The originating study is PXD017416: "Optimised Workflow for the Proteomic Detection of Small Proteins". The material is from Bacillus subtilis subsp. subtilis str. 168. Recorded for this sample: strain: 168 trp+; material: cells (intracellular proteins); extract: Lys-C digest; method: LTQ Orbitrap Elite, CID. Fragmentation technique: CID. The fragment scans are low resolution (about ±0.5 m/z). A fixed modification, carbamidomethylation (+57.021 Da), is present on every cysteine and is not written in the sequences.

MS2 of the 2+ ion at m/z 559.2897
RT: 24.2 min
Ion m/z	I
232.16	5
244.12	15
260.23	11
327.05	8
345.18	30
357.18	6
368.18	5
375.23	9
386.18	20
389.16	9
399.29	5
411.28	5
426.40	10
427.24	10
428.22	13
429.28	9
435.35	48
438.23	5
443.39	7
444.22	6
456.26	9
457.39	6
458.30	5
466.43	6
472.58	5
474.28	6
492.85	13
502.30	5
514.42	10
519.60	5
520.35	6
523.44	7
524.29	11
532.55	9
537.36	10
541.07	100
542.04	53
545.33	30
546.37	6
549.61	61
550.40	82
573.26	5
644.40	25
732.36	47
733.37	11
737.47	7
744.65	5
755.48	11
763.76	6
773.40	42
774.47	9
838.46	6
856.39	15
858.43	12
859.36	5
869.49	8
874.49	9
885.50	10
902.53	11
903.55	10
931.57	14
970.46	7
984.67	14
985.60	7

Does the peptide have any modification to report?
No, there is none to report.

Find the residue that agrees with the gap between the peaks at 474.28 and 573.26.
gap=98.98; residue=valine (V); residue mass=99.07

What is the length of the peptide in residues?
A total of 11 residues.

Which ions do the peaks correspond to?
b3 or y2 at 244.12; b4-H2O at 327.05; b4 or y3 at 345.18; b5-H2O at 456.26; y4 at 458.30; y9++ at 466.43; b5 at 474.28; y5 at 545.33; y5 isotope at 546.37; p-H2O++ at 550.40; b6 at 573.26; y6 at 644.40; y7 at 773.40; y7 isotope at 774.47; b9-H2O at 856.39; y8 at 874.49; y9 at 931.57

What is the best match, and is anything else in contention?
  ADGTEVSLTPK - near certain, 99%

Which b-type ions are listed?
b5 and b6.

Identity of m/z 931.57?
m/z 931.57 is assigned as y9, that is, the last 9 residues (GTEVSLTPK), charge 1+.

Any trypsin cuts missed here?
Missed sites: 0.

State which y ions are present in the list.
y4, y5, y6, y7, y8 and y9.